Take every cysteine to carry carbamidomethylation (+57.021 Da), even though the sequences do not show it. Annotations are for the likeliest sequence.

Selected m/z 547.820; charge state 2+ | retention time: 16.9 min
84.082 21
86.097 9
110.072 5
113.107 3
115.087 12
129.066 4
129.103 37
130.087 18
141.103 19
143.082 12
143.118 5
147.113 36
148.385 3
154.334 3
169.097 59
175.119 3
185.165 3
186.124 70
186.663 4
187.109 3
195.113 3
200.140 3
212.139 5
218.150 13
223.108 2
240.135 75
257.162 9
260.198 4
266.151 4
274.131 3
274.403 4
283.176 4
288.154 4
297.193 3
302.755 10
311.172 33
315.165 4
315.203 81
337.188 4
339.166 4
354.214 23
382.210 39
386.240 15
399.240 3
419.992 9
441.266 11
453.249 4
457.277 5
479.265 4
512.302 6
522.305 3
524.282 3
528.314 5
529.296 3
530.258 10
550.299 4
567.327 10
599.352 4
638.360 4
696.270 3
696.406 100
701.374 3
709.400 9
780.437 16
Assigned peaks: none made
Candidates: no peptide assigned

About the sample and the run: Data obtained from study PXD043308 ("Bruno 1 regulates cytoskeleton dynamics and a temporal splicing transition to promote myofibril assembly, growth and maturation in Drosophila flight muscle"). Derived from Drosophila melanogaster. The sample: material: flight muscle. Peptides were generated by digestion with trypsin. Instrument and fragmentation method: Q Exactive HF, HCD.